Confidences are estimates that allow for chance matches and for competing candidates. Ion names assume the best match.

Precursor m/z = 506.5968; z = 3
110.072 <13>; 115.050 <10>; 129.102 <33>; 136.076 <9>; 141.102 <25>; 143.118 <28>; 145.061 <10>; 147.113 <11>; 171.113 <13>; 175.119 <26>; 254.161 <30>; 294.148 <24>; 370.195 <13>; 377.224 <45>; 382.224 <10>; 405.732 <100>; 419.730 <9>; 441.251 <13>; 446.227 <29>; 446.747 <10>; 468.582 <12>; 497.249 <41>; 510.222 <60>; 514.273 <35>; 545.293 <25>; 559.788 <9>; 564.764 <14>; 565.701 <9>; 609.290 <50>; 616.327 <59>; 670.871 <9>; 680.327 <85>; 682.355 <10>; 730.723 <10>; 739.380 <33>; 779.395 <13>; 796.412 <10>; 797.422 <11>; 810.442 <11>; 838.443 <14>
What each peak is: 147.113 is y1 +K, 294.148 is y2 +M[Oxidation], 510.222 is y4 +SE, 609.290 is y5 +V, 680.327 is y6 +A, 779.395 is y7 +V, 254.161 is b2 +RP, 497.249 is b4 +QD, 739.380 is b5 +K[GG], 370.195 is b5++, 838.443 is b6 +V, 419.730 is b6++, 129.102 is y1-H2O, 446.227 is y4-CH4SO, 545.293 is y5-CH4SO, 616.327 is y6-CH4SO, 143.118 is internal-VA-CO, 171.113 is internal-VA, 682.355 is internal-PQDK[GG]V
Ranking:
* RPQDK[GG]VAVSEM[Oxidation]K (prob. 99%)
Elemental formula: C62H108N20O22S; Precursor error: +1.2 ppm; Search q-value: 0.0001; From protein: Cytoplasmic aconitate hydratase (Aco1, P28271); Location: 375-386; Organism: Mus musculus; Residues the ladder does not order: R1-P2, Q3-D4, S9-E10

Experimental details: The sample is from Mus musculus. Proteolysis: trypsin. The instrument in this experiment was Q Exactive; ions were fragmented by HCD.